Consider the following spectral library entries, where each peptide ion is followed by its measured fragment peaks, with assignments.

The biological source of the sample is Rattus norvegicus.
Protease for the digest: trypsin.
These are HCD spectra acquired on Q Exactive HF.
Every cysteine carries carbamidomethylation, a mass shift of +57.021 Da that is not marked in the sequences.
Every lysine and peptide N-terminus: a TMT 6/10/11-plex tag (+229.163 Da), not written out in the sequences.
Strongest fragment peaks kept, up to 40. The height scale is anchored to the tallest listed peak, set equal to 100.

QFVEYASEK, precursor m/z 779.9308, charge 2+
1442.633,13
1402.724,37
1401.733,36
1400.738,19
1329.687,8
1202.618,11
1201.633,22 (y8)
1183.596,9 (b8)
1088.491,42
1066.509,66
1054.560,19 (b7)
967.518,12 (b6)
955.497,21 (y6)
913.430,12
896.460,17 (b5)
826.451,20 (y5)
774.368,22
774.035,15
771.415,24 (parent-NH3++)
770.932,17 (parent-H2O++)
768.361,14
768.028,8
747.874,11
734.422,9
733.409,23 (b4)
663.396,14 (y4)
604.368,22 (b3)
592.354,19 (y3)
529.257,27
505.301,26 (b2)
495.312,100
473.330,48
448.731,60
376.276,38 (y1)
358.229,37 (b1)
330.234,10 (a1)
248.181,12
230.171,86 (tag ion)
175.119,17
110.072,11
Match confidence: secure, 99%

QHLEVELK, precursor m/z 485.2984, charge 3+
846.516,4 (y5)
813.506,34
812.515,15
796.513,16
741.463,10
725.479,22
717.470,6 (y4)
697.469,4
681.442,4
628.379,100
619.401,4
618.405,12 (y3)
612.391,30
611.351,4
594.382,8
511.344,7
495.291,20 (b2)
489.361,9 (y2)
463.805,9
376.275,17 (y1)
369.211,16 (b4++)
359.239,4 (y4++)
343.301,5
343.255,61
343.209,4
315.259,33
304.294,5
248.148,10 (b2++)
234.150,6
230.170,57 (tag ion)
229.131,14
217.340,5
217.307,16
175.157,4
175.119,57
158.092,11
116.071,5
114.067,5
112.087,5
110.072,8 (imm. H)
Match confidence: secure, 99%

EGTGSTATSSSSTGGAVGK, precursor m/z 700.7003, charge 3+
1195.553,8 (b11)
1144.588,5
1108.538,7 (b10)
1021.499,13 (b9)
1016.536,12
945.497,16
934.468,20 (b8)
916.455,5 (b8-H2O)
905.529,8 (y8)
869.503,5
858.470,7
833.423,27 (b7)
818.492,10 (y7)
762.385,13 (b6)
744.372,5 (b6-H2O)
717.447,32 (y6)
670.391,12
661.332,5 (b5)
660.427,25 (y5)
620.372,12
603.404,12 (y4)
580.275,5
536.760,6
532.366,49 (y3)
502.248,12
493.245,6
467.739,14
458.734,7
455.225,10
433.298,100 (y2)
417.216,6
408.209,11
384.188,13
376.275,14 (y1)
273.156,5
256.129,10
230.171,7 (tag ion)
218.625,8
185.092,8
171.077,5
Match confidence: secure, 99%

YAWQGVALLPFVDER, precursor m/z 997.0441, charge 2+
1835.947,13
1689.926,11 (b13)
1602.832,5
1601.851,16 (y14 iso1)
1600.850,14 (y14)
1531.794,7
1530.809,15 (y13 iso1)
1529.800,14 (y13)
1343.734,13 (y12)
1231.713,35 (b9)
1216.684,20
1215.670,20 (y11)
1118.629,25 (b8)
1060.588,13
1059.569,15 (y9)
1005.536,21 (b7)
988.539,14 (y8)
965.092,8
934.497,20 (b6)
906.501,7 (a6)
875.464,12 (y7)
835.427,12 (b5)
778.411,27 (b4)
762.379,33 (y6)
745.352,7 (y6-NH3)
650.354,21 (b3)
503.272,6
464.271,36 (b2)
436.276,7 (a2)
419.194,8 (y3)
393.234,35 (b1)
365.239,11 (a1)
304.305,10
304.162,100 (y2)
230.170,36 (tag ion)
175.120,33 (y1)
158.093,5 (y1-NH3)
110.835,8
110.780,7
107.967,8
Match confidence: secure, 99%